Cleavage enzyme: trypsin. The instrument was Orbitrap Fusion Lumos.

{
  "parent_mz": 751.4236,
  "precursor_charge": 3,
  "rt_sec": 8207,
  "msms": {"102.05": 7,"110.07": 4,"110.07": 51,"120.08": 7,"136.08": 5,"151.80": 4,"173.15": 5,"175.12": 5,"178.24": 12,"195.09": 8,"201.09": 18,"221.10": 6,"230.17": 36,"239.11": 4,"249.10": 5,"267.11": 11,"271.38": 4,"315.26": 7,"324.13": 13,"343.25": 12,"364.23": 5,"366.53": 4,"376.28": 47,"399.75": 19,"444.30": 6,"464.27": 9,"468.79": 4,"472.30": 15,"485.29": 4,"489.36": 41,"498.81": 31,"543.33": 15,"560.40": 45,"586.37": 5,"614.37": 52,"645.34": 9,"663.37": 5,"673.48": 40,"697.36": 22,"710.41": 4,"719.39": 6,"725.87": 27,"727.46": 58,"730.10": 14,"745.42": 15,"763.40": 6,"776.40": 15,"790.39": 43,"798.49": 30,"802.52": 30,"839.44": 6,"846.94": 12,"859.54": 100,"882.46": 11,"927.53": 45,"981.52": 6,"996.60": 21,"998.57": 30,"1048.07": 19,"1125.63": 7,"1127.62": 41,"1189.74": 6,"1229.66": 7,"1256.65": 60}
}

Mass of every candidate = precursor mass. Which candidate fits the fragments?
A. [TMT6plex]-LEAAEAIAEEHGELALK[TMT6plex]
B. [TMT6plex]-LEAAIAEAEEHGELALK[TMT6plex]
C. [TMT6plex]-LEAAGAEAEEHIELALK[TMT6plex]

It's B: [TMT6plex]-LEAAIAEAEEHGELALK[TMT6plex]. Per candidate, the matched b and y ions number 23 for A, 25 for B and 13 for C.

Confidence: 0.99
Matched peaks: y6 (859.54), b10 (1256.65), b5 (727.46), b4 (614.37), imm(H) (110.07), y1 (376.28), b7 (927.53), y3 (560.40), b13++ (790.39), y2 (489.36), b9 (1127.62), y4 (673.48), whole tag (230.17), y7++ (498.81), y5 (802.52), b6 (798.49), b8 (998.57), b12++ (725.87), b11++ (697.36), y7 (996.60), internal-EA (201.09), prec-H2O+++ (745.42), b3 (543.33), b2 (472.30), internal-EHG (324.13), b14++ (846.94), b1 (343.25), b15++ (882.46), internal-EH (267.11), internal-HG (195.09), a1 (315.26), imm(E) (102.05), y12++ (763.40), a2 (444.30), internal-EH-H2O (249.10), y10++ (663.37), internal-EH-CO (239.11)